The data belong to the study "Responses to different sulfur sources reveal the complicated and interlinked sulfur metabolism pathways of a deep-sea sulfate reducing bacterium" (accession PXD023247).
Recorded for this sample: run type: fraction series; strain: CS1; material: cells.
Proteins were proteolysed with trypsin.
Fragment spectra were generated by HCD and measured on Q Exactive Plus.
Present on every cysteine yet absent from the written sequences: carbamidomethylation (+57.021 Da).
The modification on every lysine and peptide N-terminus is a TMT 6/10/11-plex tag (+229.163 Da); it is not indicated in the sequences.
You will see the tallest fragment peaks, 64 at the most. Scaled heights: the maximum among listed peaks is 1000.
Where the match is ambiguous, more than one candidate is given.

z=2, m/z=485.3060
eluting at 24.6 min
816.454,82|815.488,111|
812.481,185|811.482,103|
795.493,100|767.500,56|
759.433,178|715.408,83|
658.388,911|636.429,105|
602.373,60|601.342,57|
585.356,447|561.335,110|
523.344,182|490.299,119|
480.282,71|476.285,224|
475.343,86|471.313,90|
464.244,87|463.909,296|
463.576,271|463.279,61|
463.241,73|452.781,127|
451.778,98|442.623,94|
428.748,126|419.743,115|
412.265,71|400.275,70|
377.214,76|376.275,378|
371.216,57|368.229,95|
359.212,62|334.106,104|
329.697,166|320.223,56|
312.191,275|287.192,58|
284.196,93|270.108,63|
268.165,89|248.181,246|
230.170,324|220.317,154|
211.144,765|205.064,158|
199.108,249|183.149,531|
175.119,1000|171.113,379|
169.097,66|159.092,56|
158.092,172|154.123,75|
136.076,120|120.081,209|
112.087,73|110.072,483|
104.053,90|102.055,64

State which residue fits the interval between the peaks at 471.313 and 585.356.
Peak-to-peak difference 114.043; matches asparagine (N), residue mass 114.043.

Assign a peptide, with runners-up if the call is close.
  GIANPLR [high]

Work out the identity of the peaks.
- 175.119: y1
- 585.356: b4
- 230.170: cleaved tag
- 158.092: y1-NH3
- 795.493: b6
- 368.229: y3-NH3
- 471.313: b3
- 112.087: R-NH3 immonium
- 400.275: b2
- 287.192: b1
- 767.500: a6

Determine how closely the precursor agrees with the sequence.
By calculation the m/z is 485.3058, which means an error of +0.5 ppm.